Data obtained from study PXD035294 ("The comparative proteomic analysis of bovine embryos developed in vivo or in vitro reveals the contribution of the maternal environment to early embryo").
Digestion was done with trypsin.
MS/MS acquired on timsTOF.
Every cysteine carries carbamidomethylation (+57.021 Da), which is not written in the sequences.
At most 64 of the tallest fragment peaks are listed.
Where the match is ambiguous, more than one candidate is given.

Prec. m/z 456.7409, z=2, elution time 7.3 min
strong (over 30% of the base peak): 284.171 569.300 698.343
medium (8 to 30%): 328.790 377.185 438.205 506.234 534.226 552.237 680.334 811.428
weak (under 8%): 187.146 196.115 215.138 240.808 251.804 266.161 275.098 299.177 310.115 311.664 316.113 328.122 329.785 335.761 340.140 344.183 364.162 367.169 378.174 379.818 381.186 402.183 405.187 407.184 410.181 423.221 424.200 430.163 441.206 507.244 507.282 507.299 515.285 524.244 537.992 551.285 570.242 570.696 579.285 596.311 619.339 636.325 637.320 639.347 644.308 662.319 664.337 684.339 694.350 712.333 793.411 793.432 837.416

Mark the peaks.
a2: 187.146
b2: 215.138
y2-H2O: 266.161
y2: 284.171
GDH internal: 310.115
b3: 344.183
y3-H2O: 381.186
y4-H2O: 438.205
y5-H2O: 551.285
y5: 569.300
y6-H2O: 680.334
y6: 698.343
y7-H2O: 793.411
y7: 811.428

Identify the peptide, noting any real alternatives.
- TLELGDHK (99%)

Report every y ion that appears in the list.
y2, y5, y6 and y7.